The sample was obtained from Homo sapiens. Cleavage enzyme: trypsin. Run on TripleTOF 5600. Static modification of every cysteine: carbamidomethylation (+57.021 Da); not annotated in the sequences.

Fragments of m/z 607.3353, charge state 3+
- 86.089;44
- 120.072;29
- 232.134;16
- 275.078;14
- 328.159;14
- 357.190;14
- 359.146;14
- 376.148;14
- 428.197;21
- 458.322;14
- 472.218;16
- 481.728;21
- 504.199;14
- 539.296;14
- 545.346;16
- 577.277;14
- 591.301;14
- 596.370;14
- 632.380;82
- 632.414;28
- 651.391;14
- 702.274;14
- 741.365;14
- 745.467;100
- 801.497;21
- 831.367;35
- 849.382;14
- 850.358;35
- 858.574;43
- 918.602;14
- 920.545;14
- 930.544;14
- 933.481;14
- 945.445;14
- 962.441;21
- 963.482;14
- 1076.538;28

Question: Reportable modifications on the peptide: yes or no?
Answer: No, none.

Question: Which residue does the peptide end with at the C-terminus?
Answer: Arginine (R)

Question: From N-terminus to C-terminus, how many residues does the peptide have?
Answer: Number of residues: 17.

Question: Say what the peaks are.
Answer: y(2) = 232.134; b(2) = 275.078; y(4) = 458.322; b(5) = 504.199; y(5) = 545.346; y(6) = 632.380; b(7) = 702.274; y(7) = 745.467; b(8)-H2O = 831.367; b(8) = 849.382; y(8) = 858.574; b(9)-NH3 = 945.445; b(9) = 962.441

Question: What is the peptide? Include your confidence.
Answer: NCSAAPTFLLLSSILGR
Reliability: very strong
Competing matches: n/a

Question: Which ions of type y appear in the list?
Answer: y2, y4, y5, y6, y7 and y8.

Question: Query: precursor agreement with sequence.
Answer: From the calculated m/z, 607.3293, an error of +9.8 ppm follows.

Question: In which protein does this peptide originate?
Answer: Calcium homeostasis modulator protein 2 (CALHM2, Q9HA72), residues 93 to 109.